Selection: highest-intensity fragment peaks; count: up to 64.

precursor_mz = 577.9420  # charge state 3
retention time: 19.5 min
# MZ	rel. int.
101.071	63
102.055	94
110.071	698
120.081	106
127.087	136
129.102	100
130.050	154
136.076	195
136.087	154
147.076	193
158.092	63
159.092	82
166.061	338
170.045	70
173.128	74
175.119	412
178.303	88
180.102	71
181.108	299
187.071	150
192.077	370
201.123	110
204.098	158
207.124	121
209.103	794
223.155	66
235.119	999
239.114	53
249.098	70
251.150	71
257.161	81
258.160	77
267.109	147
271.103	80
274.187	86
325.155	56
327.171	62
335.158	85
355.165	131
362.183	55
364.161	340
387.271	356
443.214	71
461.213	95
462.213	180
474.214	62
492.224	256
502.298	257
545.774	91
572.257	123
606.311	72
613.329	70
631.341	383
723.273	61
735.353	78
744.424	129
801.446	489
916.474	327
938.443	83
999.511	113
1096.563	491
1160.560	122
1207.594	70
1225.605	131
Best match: AHPHEPM[Oxidation]DGLEDIVR - 95%
Modified residues: oxidation on M7; Calculated monoisotopic mass: 1730.8046 Da; Mass error: -0.3 ppm; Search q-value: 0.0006; Protein match: Malic enzyme (O3P69_009374, A0AAW0SV84); Location: 391-405
Peak assignments: 102.055 Imm-E; 110.071 Imm-H; 158.092 y1-NH3; 175.119 y1; 181.108 a2; 207.124 int. HP-CO; 209.103 b2; 235.119 int. HP; 239.114 int. HE-CO; 249.098 int. HE-H2O; 257.161 y2-NH3; 267.109 int. HE; 274.187 y2; 335.158 b6++; 364.161 int. PHE; 387.271 y3; 443.214 b4; 461.213 int. PHEP; 502.298 y4; 572.257 b5; 613.329 y5-H2O; 631.341 y5; 723.273 int. PHEPM[Oxidation]D; 744.424 y6; 801.446 y7; 916.474 y8; 999.511 y9-CH4SO; 1096.563 y10-CH4SO; 1160.560 y10; 1225.605 y11-CH4SO

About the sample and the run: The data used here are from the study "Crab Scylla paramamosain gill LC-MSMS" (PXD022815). In terms of species, the sample is from Scylla paramamosain. The proteins underwent trypsin digestion. Mass spectrometer: Orbitrap Fusion Lumos. Fragmentation method: HCD.